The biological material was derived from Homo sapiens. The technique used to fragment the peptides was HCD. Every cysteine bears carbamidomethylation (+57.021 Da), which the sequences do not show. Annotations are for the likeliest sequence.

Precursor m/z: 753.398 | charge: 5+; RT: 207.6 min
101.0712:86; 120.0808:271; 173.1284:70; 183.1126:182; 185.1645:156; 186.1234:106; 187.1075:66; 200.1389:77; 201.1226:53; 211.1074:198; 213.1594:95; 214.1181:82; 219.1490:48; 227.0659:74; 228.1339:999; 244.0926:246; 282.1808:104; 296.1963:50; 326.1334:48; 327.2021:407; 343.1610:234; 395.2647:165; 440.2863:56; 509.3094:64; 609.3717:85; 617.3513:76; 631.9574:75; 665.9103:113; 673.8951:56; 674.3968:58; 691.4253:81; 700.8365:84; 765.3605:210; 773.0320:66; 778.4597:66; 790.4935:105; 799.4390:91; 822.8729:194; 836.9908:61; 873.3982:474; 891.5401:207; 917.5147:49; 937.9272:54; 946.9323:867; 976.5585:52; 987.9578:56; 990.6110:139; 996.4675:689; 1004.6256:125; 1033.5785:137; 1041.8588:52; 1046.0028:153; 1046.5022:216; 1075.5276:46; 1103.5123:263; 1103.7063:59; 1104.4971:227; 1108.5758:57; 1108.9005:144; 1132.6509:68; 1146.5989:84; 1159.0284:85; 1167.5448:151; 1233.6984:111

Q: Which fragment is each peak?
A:
- 799.4390: y_6
- 700.8365: y_11++
- 765.3605: y_12++
- 822.8729: y_13++
- 873.3982: y_14++
- 946.9323: y_15++
- 996.4675: y_16++
- 1046.0028: y_17++
- 1103.5123: y_18++
- 1167.5448: y_19++
- 1041.8588: y_27+++
- 228.1339: b_2
- 327.2021: b_3
- 440.2863: b_4
- 609.3717: b_12++
- 665.9103: b_13++
- 836.9908: b_16++
- 937.9272: y_15-H2O++
- 987.9578: y_16-NH3++
- 1159.0284: y_19-NH3++
- 211.1074: b_2-NH3
- 200.1389: a_2
- 173.1284: internal TV-CO
- 183.1126: internal TV-H2O
- 185.1645: internal VI-CO
- 186.1234: internal NV-CO
- 201.1226: internal TV
- 213.1594: internal VI
- 214.1181: internal NV
- 244.0926: internal QD
- 343.1610: internal VQD
- 101.0712: Q immonium
- 120.0808: F immonium
- 1046.5022: y_17++ isotope

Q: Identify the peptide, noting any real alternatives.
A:
1) LNVITVGPRGPLLVQDVVFTDEMAHFDRERIPE, 0.99

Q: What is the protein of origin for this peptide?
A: Catalase (CAT, P04040), residues 39 to 71.

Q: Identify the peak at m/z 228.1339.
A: The ion at m/z 228.1339 is b_2, corresponding to the first 2 residues (LN), charge 1+.

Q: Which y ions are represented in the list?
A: y6, y11, y12, y13, y14, y15, y16, y17, y18, y19 and y27.